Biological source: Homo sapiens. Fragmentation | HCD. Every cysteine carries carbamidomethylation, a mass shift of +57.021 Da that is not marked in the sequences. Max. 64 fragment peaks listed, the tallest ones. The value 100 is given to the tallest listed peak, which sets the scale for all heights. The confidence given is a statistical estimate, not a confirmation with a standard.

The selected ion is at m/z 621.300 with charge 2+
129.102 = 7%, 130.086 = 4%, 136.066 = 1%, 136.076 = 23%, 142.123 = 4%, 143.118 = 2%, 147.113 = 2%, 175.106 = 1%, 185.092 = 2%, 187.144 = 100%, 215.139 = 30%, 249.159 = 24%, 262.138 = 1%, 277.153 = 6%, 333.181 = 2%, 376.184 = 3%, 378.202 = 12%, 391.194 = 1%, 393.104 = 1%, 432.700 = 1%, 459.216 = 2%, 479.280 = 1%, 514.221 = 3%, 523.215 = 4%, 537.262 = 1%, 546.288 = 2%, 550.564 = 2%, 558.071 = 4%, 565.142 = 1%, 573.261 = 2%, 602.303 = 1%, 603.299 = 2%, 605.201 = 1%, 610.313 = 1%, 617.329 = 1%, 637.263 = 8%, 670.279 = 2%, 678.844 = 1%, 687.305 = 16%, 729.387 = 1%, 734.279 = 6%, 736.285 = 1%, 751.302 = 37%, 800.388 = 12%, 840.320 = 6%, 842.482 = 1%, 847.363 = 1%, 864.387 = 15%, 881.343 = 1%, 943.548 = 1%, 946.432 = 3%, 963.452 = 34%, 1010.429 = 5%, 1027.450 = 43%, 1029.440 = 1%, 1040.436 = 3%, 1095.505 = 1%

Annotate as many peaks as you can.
{"147.113": "y1", "262.138": "y2", "376.184": "y3", "523.215": "y4", "637.263": "y5", "751.302": "y6", "864.387": "y7", "432.700": "y7^2", "1027.450": "y8", "514.221": "y8^2", "215.139": "b2", "378.202": "b3", "129.102": "y1-H2O", "130.086": "y1-NH3", "459.216": "y4-CH4SO", "573.261": "y5-CH4SO", "687.305": "y6-CH4SO", "734.279": "y6-NH3", "800.388": "y7-CH4SO", "847.363": "y7-NH3", "963.452": "y8-CH4SO", "1010.429": "y8-NH3", "187.144": "a2", "249.159": "internal-IY-CO", "277.153": "internal-IY", "391.194": "internal-YIN", "136.076": "Y immonium"}

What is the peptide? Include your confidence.
TIYINNM[Oxidation]NDK [probable]

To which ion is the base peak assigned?
The ion a2 accounts for m/z 187.144: the first 2 residues (TI), charge 1+, minus CO.

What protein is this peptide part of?
U2 small nuclear ribonucleoprotein B'' (SNRPB2, P08579), residues 8 to 17.